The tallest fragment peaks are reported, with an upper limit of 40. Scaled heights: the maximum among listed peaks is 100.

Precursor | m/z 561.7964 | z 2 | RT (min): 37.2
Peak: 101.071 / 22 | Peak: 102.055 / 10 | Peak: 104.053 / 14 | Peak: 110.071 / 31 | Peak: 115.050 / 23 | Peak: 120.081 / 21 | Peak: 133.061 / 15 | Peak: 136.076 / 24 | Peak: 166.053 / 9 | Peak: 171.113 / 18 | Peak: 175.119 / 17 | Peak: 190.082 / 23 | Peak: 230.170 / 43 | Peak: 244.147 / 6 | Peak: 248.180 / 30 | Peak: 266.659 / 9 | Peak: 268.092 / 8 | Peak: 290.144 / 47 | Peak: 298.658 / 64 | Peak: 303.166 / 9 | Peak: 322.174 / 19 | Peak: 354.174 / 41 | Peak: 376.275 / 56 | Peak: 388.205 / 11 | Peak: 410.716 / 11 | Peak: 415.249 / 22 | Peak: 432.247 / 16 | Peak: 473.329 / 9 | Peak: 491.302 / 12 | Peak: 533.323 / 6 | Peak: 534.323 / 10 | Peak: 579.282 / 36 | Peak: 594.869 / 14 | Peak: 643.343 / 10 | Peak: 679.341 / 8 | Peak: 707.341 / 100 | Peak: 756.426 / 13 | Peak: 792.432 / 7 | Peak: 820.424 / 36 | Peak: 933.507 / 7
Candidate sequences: {"(+229.16)-MAM(+15.99)QLLGGG": "95%"}
Modifications: a TMT 6/10/11-plex tag on the N-terminus and oxidation on M3
Intensity explained: 43%
Backbone bonds with an ion: 6 of 8
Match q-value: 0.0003
Protein: Flagellin (DQK91_00320, A0A6P1ZKT9)
Organism: Oceanidesulfovibrio marinus
Observed mass: 1121.578 Da
Residues the ladder does not order: M1-A2
Assignments: y2+ at 133.061; y3+ at 190.082; y4+ at 303.166; b2+ at 432.247; b3+ at 579.282; b4+ at 707.341; b5+ at 820.424; b6+ at 933.507; y2-H2O+ at 115.050; b4-CH4SO+ at 643.343; b5-CH4SO+ at 756.426; a4+ at 679.341; a5+ at 792.432; imm. Q at 101.071; imm. M at 104.053; intact tag at 230.170

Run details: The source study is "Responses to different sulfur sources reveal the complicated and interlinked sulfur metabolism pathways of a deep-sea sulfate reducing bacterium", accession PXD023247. Species sampled: Oceanidesulfovibrio marinus. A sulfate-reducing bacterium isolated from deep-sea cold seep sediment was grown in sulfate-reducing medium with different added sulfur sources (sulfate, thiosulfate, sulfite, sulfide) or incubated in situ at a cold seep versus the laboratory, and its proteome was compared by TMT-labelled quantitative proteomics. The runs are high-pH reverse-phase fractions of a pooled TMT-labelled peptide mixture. The sample: run type: fraction series; strain: CS1; material: cells. Proteins were proteolysed with trypsin. The measurements used Q Exactive Plus as the mass spectrometer and HCD for fragmentation.